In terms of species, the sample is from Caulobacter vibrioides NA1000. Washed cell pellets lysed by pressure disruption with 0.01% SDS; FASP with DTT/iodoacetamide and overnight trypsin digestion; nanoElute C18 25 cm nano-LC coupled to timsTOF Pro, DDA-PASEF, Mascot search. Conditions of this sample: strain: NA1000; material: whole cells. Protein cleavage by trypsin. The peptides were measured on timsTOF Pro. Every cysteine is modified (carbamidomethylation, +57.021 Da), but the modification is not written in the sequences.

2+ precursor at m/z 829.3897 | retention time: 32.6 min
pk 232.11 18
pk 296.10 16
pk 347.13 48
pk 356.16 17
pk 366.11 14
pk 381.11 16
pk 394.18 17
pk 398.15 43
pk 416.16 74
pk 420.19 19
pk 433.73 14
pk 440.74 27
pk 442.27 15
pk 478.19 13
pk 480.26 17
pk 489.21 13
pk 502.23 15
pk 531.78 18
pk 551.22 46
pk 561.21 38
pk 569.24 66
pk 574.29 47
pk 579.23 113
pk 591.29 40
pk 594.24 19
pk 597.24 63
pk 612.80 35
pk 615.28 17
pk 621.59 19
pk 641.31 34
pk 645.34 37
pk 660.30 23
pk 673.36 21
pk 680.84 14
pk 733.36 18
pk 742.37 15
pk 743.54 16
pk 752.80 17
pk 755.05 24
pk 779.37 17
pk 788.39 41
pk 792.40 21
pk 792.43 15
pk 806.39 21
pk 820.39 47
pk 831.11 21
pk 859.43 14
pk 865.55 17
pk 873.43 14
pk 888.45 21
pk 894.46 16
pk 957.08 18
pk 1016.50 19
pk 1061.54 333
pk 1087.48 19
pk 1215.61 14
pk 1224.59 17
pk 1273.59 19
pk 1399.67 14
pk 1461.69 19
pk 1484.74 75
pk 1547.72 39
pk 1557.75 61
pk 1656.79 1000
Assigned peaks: 641.31 (b(7)), 673.36 (y(7)), 779.37 (y(16)^2), 788.39 (y(8)), 820.39 (parent-NH3^2), 1016.50 (y(10)), 1215.61 (y(12)), 1557.75 (y(16))
What it could be:
- VPMGGQAEVDAAVDAAR isolated at M+1, 0.20
- VPMGGQ[Deamidated]AEVDAAVDAAR, 0.15
- something else, 0.65